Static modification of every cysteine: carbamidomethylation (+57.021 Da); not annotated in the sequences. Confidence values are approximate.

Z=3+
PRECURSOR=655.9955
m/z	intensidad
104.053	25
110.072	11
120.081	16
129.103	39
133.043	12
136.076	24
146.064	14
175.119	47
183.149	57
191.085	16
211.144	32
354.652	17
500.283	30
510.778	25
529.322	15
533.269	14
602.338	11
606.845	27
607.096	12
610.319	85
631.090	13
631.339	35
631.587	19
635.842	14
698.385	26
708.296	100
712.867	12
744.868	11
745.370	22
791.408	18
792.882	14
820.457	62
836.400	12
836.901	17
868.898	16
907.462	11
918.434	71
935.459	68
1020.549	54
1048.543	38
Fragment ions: no ion series assigned
ID: unidentified
Measured neutral mass: 1964.965 Da

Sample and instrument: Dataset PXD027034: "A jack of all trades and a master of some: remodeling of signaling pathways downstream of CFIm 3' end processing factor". Taxon: Homo sapiens. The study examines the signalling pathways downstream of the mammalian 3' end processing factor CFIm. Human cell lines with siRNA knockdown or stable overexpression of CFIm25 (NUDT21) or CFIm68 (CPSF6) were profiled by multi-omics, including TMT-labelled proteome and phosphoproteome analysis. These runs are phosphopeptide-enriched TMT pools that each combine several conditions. Conditions of this sample: material: cultured cells (cell line). MS instrument: Q Exactive HF.